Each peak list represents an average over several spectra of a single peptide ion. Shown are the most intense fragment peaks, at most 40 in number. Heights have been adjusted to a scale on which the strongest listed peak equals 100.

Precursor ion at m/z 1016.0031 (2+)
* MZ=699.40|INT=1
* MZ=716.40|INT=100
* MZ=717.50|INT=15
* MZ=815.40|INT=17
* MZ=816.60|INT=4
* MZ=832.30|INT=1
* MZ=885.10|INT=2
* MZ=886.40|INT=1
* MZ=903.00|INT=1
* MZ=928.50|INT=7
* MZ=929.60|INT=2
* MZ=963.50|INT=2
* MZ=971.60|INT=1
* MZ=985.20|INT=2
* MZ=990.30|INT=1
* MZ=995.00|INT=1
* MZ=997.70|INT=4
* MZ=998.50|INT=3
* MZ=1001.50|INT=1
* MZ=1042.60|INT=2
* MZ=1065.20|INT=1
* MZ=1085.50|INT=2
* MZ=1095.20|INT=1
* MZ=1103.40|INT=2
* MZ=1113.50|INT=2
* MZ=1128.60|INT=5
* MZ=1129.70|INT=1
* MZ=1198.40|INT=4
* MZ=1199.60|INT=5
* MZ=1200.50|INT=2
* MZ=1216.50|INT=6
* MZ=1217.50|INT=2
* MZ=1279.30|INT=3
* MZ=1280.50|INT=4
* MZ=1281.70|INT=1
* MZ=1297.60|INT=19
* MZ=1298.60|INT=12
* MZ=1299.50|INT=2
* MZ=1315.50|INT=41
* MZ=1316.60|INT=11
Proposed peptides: {"ASDDSNELASLLVPGNSSVR": "90%"}
Chemical formula: C83H139N25O34
Monoisotopic mass: 2029.9916 Da
Share of listed intensity explained: 81%
Bonds covered: 5 of 19
Source protein: Ribosome assembly protein 4 (rsa4, O74855)
Residues: 37-56
Taxon: Schizosaccharomyces pombe
Annotation: 716.40 y7, 1315.50 b13, 1297.60 b13-18, 815.40 y8, 717.50 y7+i, 1316.60 b13+i, 928.50 y9, 1216.50 b12, 1199.60 y12, 1128.60 y11, 816.60 y8+i, 1217.50 b12+i, 1103.40 b11, 929.60 y9+i, 1200.50 y12+i, 1085.50 b11-18, 1129.70 y11+i

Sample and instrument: The sample derives from Schizosaccharomyces pombe. The fragments were produced by CID. The fragment scans are low resolution (about ±0.5 m/z).